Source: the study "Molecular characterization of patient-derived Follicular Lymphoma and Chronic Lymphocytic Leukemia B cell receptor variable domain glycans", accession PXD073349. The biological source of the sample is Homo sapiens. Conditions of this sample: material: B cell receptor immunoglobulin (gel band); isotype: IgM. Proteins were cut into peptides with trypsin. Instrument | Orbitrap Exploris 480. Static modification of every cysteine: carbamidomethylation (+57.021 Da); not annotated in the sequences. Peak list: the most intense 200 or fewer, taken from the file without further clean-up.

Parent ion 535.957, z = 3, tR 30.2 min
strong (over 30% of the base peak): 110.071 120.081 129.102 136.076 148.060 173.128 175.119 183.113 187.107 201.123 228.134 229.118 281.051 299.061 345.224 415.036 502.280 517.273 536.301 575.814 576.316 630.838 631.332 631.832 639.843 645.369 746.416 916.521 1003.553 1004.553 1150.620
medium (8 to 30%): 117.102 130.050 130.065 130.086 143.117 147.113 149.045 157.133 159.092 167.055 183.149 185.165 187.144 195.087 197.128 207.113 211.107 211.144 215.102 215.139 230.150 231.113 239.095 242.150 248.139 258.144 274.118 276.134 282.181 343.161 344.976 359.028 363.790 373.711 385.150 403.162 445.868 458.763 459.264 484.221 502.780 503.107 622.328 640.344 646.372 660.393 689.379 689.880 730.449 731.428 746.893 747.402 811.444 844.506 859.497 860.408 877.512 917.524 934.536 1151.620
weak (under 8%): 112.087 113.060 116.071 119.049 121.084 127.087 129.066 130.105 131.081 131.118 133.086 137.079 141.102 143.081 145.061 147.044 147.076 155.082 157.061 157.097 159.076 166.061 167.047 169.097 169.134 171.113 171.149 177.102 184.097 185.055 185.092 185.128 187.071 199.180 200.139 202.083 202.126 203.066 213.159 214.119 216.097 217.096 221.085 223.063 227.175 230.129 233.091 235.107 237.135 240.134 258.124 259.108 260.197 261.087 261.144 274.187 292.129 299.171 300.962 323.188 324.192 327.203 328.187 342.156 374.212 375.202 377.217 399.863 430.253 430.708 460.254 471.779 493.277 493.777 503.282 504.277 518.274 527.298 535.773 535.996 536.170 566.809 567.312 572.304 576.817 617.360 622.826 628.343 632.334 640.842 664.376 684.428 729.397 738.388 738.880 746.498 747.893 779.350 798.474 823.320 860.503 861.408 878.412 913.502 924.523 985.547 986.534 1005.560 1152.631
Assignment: LDVQFSGLTKGDAVR
ID confidence: high
Runners-up: -
Modified residues: none
Molecular formula: C70H116N20O23
Monoisotopic mass: 1604.8522 Da
Bonds covered: 14 of 14
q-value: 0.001
Protein match: Filamin-A (FLNA, P21333)
Protein positions: 907-921
Species: Homo sapiens
Observed mass: 1604.849 Da
Fragment assignments: 175.119 is y1, 274.187 is y2, 345.224 is y3, 460.254 is y4, 517.273 is y5, 645.369 is y6, 323.188 is y6²⁺, 746.416 is y7, 373.711 is y7²⁺, 859.497 is y8, 430.253 is y8²⁺, 916.521 is y9, 458.763 is y9²⁺, 1003.553 is y10, 502.280 is y10²⁺, 1150.620 is y11, 575.814 is y11²⁺, 639.843 is y12²⁺, 689.379 is y13²⁺, 746.893 is y14²⁺, 229.118 is b2, 328.187 is b3, 628.343 is y6-NH3, 985.547 is y10-H2O, 986.534 is y10-NH3, 493.277 is y10-H2O²⁺, 566.809 is y11-H2O²⁺, 630.838 is y12-H2O²⁺, 211.107 is b2-H2O, 201.123 is a2, 143.117 is internal GL-CO, 145.061 is internal SG, 159.076 is internal DA-CO, 171.113 is internal GL, 187.071 is internal DA, 187.107 is internal DV-CO, 187.144 is internal LT-CO, 197.128 is internal LT-H2O, 200.139 is internal VQ-CO, 207.113 is internal FS-CO, 215.102 is internal DV, 215.139 is internal LT, 217.096 is internal FS-H2O, 228.134 is internal VQ, 230.150 is internal TK, 235.107 is internal FS, 240.134 is internal SGL-H2O, 248.139 is internal QF-CO, 258.144 is internal SGL, 274.118 is internal FSG-H2O, 276.134 is internal QF, 292.129 is internal FSG, 343.161 is internal DVQ, 375.202 is internal VQF, 112.087 is R-NH3 immonium, 120.081 is F immonium, 121.084 is F immonium isotope, 202.126 is a2 isotope, 374.212 is y7²⁺ isotope, 459.264 is y9²⁺ isotope, 493.777 is y10-H2O²⁺ isotope, 502.780 is y10²⁺ isotope, 503.282 is y10²⁺ 2nd isotope, 518.274 is y5 isotope, 567.312 is y11-H2O²⁺ isotope, 576.316 is y11²⁺ isotope, 576.817 is y11²⁺ 2nd isotope, 640.344 is y12²⁺ isotope, 640.842 is y12²⁺ 2nd isotope, 646.372 is y6 isotope, 689.880 is y13²⁺ isotope, 860.503 is y8 isotope, 917.524 is y9 isotope, 1004.553 is y10 isotope, 1005.560 is y10 2nd isotope, 1151.620 is y11 isotope, 1152.631 is y11 2nd isotope